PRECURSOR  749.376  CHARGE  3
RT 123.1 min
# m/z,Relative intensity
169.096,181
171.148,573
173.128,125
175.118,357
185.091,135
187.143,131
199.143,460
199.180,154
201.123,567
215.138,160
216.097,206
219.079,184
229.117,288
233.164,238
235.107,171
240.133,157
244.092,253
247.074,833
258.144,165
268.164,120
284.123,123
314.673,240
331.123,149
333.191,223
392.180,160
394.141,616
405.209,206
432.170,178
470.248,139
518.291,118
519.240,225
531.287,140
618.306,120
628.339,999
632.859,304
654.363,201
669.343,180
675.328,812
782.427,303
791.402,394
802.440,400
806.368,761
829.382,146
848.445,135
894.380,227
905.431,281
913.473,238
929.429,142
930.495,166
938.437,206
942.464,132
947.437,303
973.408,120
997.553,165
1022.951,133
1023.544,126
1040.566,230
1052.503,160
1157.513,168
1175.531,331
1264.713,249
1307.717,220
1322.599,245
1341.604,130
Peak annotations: 405.21 [y5]; 518.29 [y6]; 802.44 [y10]; 829.38 [b8]; 913.47 [y11-NH3]; 930.50 [y11]; 942.46 [b9]
Best match: AHEGSVFTLC[Carbamidomethyl]TLQGGGLLSGGGK (confidence 0.90)
PTMs: carbamidomethylation on C10
Monoisotopic mass: 2245.1161 Da
Explained intensity: 8%
Backbone bonds with an ion: 6 of 22
Species: Sparus aurata
Observed mass: 2245.106 Da
Residues the ladder does not order: A1-T8, C10-L12, G14-L17, S19-K23

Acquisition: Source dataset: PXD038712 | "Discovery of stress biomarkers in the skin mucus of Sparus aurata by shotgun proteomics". Sample species: Sparus aurata. Sample conditions: material: skin mucus; treatment: hypoxia. The digestion used trypsin. The instrument used was Q Exactive.